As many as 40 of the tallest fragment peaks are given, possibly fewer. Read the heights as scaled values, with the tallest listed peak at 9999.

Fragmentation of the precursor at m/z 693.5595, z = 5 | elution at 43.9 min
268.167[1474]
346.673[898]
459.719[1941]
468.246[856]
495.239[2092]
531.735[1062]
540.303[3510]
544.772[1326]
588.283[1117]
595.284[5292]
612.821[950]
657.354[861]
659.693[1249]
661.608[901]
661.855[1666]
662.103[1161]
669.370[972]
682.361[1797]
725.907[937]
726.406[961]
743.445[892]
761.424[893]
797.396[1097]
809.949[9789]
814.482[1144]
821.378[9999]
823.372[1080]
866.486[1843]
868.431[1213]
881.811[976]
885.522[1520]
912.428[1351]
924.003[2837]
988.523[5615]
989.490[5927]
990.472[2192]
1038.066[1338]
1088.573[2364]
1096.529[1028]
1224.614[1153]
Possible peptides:
* HLQTDPEPAVAETVEDLPALIKDLADGAEHLR, probability 99%
Chemical formula: C151H243N41O52
Precursor error: -0.6 ppm
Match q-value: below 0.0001
From protein: histidine kinase (asgA476, Q50853)
Measured neutral mass: 3462.761 Da
Order not shown by the fragments: H1-D5, A11-E12, D23-L24, G27-R32
Fragment annotation: 821.38 (b7); 809.95 (y15++); 988.52 (y18++); 595.28 (b5); 540.30 (y15+++); 924.00 (y17++); 1088.57 (y20++); 495.24 (b9++); 459.72 (b8++); 866.49 (y16++); 682.36 (y6); 268.17 (internal-PAV); 1038.07 (y19++); 544.77 (b10++); 868.43 (y8); 1224.61 (y11); 797.40 (y7); 1096.53 (y10); 881.81 (y25+++); 669.37 (y12++); 726.41 (y13++ iso1); 612.82 (y11++); 725.91 (y13++); 346.67 (b6++); 761.42 (y14++); 468.25 (internal-PAVAE)

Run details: The sample material stems from Myxococcus xanthus. Sample details: material: cells; treatment: biotin 100 µM and cephalexin 35 µg/ml; time: 4 h; medium: 1% CTT liquid medium; extract: streptavidin enrichment of biotinylated proteins, on-bead tryptic digest. Protease: trypsin. Peptides were fragmented with HCD and the spectra were recorded on Orbitrap Exploris 480.